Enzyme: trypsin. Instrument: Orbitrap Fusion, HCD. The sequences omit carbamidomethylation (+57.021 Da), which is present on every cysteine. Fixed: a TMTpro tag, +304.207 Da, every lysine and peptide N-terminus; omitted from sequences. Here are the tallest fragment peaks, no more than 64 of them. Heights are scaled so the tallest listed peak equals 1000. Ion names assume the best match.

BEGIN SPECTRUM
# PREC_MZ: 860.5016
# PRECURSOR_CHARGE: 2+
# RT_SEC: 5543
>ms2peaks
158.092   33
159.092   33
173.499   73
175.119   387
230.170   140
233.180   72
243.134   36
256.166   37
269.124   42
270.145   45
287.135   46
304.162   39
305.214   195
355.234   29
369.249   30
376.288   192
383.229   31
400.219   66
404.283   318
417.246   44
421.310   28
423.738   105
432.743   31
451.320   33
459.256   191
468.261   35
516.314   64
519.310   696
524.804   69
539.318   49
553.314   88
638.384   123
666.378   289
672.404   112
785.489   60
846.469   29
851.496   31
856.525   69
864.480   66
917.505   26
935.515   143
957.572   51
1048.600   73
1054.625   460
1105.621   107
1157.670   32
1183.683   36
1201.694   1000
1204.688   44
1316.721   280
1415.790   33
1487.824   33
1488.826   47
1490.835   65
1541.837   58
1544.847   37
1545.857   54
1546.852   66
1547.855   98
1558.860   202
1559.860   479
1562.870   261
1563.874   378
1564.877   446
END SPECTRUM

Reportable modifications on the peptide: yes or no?
The answer is no.

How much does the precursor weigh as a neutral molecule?
That works out to 1718.989 Da: (m/z − 1.00728) × 2.

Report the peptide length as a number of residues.
The peptide has 13 residues.

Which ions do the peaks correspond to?
- y1-NH3, 158.09
- y1, 175.12
- LE internal, 243.13
- GVV internal, 256.17
- PTA internal, 270.15
- y2-NH3, 287.14
- y2, 304.16
- tag ion, 305.21
- IGVV internal, 369.25
- a1, 376.29
- PTAI internal, 383.23
- y3-NH3, 400.22
- b1, 404.28
- y3, 417.25
- y4, 516.31
- b2, 519.31
- PTAIGV internal, 539.32
- a3, 638.38
- b3, 666.38
- y6, 672.40
- y7, 785.49
- b5-H2O, 846.47
- precursor-H2O++, 851.50
- y8, 856.53
- b5, 864.48
- b6-H2O, 917.51
- b6, 935.52
- y9, 957.57
- b7, 1048.60
- y10, 1054.63
- b8, 1105.62
- y11-H2O, 1183.68
- y11, 1201.69
- b9, 1204.69
- y12, 1316.72

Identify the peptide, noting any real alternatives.
VDFPTAIGVVLER [almost certain]

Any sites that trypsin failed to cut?
Zero.